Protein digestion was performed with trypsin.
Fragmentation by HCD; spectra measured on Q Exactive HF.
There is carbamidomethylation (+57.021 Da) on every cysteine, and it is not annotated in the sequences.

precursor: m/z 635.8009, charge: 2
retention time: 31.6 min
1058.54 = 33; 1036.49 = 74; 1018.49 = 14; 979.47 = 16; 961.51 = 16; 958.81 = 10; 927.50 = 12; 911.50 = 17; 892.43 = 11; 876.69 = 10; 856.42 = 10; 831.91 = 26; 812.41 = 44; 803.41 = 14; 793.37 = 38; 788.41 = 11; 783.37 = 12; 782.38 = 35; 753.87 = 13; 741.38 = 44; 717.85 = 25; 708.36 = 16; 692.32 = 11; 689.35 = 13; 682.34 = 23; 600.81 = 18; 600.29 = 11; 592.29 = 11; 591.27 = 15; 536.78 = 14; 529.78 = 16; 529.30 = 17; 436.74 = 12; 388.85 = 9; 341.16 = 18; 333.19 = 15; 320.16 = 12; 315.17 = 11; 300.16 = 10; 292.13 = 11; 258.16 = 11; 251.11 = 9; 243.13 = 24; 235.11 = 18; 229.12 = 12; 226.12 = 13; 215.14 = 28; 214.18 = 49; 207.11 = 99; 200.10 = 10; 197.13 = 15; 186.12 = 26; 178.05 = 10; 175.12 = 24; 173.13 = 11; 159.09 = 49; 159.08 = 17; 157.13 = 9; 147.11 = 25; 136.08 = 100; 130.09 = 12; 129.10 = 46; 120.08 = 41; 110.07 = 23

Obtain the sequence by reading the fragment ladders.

The precursor at m/z 635.8009, charge 2+, has a neutral mass of 1269.587 Da.

We read the y series from the C-terminus, starting from water plus a proton (19.018):
y1 147.11: +128.09 = K
y2 333.19: +186.08 = W
y4 591.27: +258.08 = a mass that would fit E + E
y5 692.32: +101.05 = T
y6 793.37: +101.05 = T
y7 892.43: +99.06 = V
y8 979.47: +87.04 = S
y9 1036.49: +57.02 = G
Going from the last y ion to the whole peptide (MH+): 234.10 = tentatively A + Y, or F + S, or H + P, order unknown

Here is the b series, read from the N-terminus and starting from a proton (1.007):
b2 235.11: +234.10 = tentatively A + Y, or F + S, or H + P, order unknown
b3 292.13: +57.02 = G

Together the steps give [gap 234.10]GSVTT[gap 258.08]WK, with each open stretch written as its mass.

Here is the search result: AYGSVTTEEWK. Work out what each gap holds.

AY accounts for the 234.10 gap (calc. 234.100).
EE accounts for the 258.08 gap (calc. 258.085).
Whole peptide: calculated 1269.588 Da, measured 1269.587.

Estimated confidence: 99%
Ion assignments:
y1-H2O 129.10
y1-NH3 130.09
imm. Y 136.08
y1 147.11
imm. W 159.09
a2 207.11
b2 235.11
b3 292.13
y2 333.19
y4 591.27
y10(2+) 600.29
y5 692.32
y6 793.37
y7 892.43
y8 979.47
y9-H2O 1018.49
y9 1036.49